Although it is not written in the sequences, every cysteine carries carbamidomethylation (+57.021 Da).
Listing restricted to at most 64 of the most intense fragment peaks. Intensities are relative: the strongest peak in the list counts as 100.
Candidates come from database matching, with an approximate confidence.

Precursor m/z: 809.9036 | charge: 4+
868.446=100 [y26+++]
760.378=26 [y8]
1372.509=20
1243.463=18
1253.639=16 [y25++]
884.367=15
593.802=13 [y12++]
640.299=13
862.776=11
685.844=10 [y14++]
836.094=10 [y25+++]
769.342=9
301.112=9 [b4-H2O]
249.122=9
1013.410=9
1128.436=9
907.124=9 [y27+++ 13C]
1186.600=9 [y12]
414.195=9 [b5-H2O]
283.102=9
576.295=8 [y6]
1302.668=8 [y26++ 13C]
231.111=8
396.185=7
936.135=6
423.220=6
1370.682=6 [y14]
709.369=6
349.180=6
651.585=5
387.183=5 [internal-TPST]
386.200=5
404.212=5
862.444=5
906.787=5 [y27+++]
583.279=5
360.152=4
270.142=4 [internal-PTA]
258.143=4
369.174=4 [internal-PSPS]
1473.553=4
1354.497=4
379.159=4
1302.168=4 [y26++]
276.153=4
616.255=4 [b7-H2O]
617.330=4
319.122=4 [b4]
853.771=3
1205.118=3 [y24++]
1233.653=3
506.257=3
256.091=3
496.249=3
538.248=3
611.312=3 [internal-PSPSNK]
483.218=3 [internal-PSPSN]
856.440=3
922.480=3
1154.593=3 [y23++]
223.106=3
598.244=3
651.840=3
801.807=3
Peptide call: GSSSLSDPPTANIRPTPSTPSPSNKPSPSTGSK 0.90
Modified residues: none
Elemental formula: C135H222N40O52
Error: -3.2 ppm
Matched intensity: 52%
Bonds covered: 10 of 32
Protein: Translocated promoter region, nuclear basket protein (TPR, A0A671VJL2)
Observed mass: 3235.585 Da
Further peaks fit a co-eluting peptide: FTEDDEDEGSFSSR [z=2] - b2 249.122, y3 349.180, y4 496.249, y5 583.279, y6 640.299, y7 769.342, y8 884.367, y9 1013.410, y10 1128.436, y11 1243.463, y12 1372.509, y13 1473.553

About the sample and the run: The sample comes from Sparus aurata. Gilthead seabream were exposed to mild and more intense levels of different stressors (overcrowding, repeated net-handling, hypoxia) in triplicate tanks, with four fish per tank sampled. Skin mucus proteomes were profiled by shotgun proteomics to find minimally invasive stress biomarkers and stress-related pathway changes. Experimental condition: material: skin mucus; treatment: hypoxia. The proteins had been digested by trypsin. The mass spectrometer used for acquisition was Q Exactive.